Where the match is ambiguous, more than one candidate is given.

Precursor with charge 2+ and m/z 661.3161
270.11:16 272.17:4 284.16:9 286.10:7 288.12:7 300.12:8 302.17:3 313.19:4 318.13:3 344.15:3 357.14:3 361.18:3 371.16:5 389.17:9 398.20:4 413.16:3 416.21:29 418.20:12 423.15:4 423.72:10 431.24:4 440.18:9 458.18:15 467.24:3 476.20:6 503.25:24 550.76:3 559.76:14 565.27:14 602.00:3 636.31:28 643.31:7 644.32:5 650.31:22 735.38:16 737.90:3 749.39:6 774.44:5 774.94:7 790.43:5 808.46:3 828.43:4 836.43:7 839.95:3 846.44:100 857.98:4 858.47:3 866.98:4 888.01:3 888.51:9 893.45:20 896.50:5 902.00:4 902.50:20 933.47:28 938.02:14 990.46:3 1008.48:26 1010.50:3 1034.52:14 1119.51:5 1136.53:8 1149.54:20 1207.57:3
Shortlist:
- ATDTSPVFSPDGK - near certain
Mods: none | Formula: C57H88N14O22 | Calculated mass: 1320.6198 Da | Precursor error: -1.6 ppm | Bond coverage: 8 of 12 | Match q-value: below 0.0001 | Protein match: Peptidase, S9C (Acylaminoacyl-peptidase) subfamily (MXAN_6601, Q1CY03) | Taxon: Myxococcus xanthus | Neutral mass: 1320.618 Da
Annotation:
b3-H2O	270.11
int. SPV	284.16
b3	288.12
int. SPD	300.12
int. TDT	318.13
b4-H2O	371.16
b4	389.17
y4-H2O	398.20
y4	416.21
y8(2+)	423.72
b5-H2O	458.18
y9(2+)	467.24
b5	476.20
y5	503.25
int. PVFSPD	643.31
y6	650.31
y7	749.39
y8-H2O	828.43
y8	846.44
y9	933.47
y10	1034.52
y11	1149.54

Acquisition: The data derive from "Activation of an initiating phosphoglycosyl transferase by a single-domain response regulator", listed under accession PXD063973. Species: Myxococcus xanthus DK 1622. Experimental condition: strain: DK1622 background; material: cells. Proteolysis: trypsin. Fragmentation by HCD; spectra measured on Orbitrap Exploris 480.